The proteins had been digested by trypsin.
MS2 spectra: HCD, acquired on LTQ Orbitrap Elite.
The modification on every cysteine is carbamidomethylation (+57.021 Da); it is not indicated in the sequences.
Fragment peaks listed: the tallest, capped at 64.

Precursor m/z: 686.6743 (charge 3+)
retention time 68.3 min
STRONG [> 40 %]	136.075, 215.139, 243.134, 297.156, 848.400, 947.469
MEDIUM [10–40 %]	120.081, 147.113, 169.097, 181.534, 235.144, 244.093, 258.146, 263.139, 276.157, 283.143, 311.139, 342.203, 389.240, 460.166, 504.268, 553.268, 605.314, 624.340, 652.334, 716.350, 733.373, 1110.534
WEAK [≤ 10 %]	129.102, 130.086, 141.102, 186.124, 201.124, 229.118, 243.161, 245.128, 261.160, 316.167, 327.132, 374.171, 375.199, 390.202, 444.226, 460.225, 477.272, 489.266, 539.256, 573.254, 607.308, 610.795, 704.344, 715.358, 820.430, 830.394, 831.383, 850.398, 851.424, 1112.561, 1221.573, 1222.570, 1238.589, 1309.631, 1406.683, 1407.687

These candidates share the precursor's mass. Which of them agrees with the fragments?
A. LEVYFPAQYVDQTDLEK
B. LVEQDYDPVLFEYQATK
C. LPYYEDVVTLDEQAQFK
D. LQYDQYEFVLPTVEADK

Candidate A.

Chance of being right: 99%
Ion assignments:
147.11  y1 +K
276.16  y2 +E
389.24  y3 +L
504.27  y4 +D
605.31  y5 +T
733.37  y6 +Q
848.40  y7 +D
947.47  y8 +V
1110.53  y9 +Y
1238.59  y10 +Q
1309.63  y11 +A
1406.68  y12 +P
243.13  b2 +LE
342.20  b3 +V
652.33  b5 +YF
820.43  b7 +PA
129.10  y1-H2O
130.09  y1-NH3
258.15  y2-H2O
715.36  y6-H2O
716.35  y6-NH3
830.39  y7-H2O
1221.57  y10-NH3
610.80  y10-H2O++
850.40  y14-NH3++
215.14  a2
624.34  a5
141.10  int(PA-CO)
169.10  int(PA)
201.12  int(EV-CO)
229.12  int(EV)
235.14  int(VY-CO)
244.09  int(DQ)
245.13  int(FP)
263.14  int(VY)
283.14  int(YF-CO)
297.16  int(PAQ)
311.14  int(YF)
316.17  int(FPA)
444.23  int(FPAQ)
460.17  int(DQTD)
120.08  immonium F
136.08  immonium Y
1222.57  y10-NH3 isotope
1407.69  y12 isotope